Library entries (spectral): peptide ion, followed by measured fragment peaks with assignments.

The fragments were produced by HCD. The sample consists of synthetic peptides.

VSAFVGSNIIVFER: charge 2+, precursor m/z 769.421
120.080 148 imm. F
129.101 74
130.086 58
147.112 93
169.097 105 b2-H2O
175.118 82 y1
185.164 206 internal IV-CO
187.107 58 b2
213.159 403 internal IV
219.113 57 internal AF
219.148 46 internal FV-CO
240.134 307 b3-H2O
241.287 36
247.144 41 internal FV
258.144 115 b3
260.196 152
261.124 40
306.145 100 internal SAF
312.226 167
313.224 43
341.218 82 internal NII
377.218 122 a4
383.268 38
387.201 38 b4-H2O
389.238 64
405.211 131 b4
440.283 49 internal NIIV
451.229 111 y3
453.267 36
454.297 49
467.260 44
530.732 43
550.298 114 y4
553.373 42
577.861 55
578.370 41
609.267 36
613.384 154
662.912 281
663.401 266
712.451 207
725.425 43
776.469 76 y6
777.762 42
838.498 50
890.513 78 y7
927.591 81
966.558 38
977.550 140 y8
984.603 264
1016.547 48 y9-H2O
1034.561 999 y9
1097.695 44
1098.676 41
1133.630 429 y10
1134.654 50
1154.699 197
1192.137 40
1225.755 164
1277.781 50
1278.754 46
1280.692 120 y11
1324.814 75
1351.739 46 y12
Chance of being right: 99%